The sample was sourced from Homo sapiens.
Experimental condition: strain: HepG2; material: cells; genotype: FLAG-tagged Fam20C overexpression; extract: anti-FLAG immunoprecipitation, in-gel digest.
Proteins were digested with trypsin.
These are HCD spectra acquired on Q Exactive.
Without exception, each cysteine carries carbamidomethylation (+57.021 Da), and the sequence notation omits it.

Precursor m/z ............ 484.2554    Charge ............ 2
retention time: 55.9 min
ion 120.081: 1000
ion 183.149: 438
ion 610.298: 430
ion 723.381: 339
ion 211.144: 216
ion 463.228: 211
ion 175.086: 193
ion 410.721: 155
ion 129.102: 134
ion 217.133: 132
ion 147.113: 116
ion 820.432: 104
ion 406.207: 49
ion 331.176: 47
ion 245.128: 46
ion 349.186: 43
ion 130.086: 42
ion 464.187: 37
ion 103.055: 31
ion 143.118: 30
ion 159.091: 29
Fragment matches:
147.113  y(1) +K
349.186  y(2) +W(ox)
406.207  y(3) +G
463.228  y(4) +G
610.298  y(5) +F
723.381  y(6) +L
820.432  y(7) +P
410.721  y(7) 2+
245.128  b(2) +FP
129.102  y(1)-H2O
130.086  y(1)-NH3
331.176  y(2)-H2O
217.133  a(2)
183.149  PL-CO internal
211.144  PL internal
120.081  imm(F)
159.091  imm(W)
Possible sequences:
* FPLFGGW(ox)K - 0.90
Molecular formula: C50H66N10O10
Error: -0.1 ppm
Explained intensity: 92%
Bonds covered: 7 of 7
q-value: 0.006
From protein: Dolichyl-diphosphooligosaccharide--protein glycosyltransferase subunit 1 (RPN1, P04843)
Location: 320-327
Taxon: Homo sapiens
Precursor neutral mass: 966.496 Da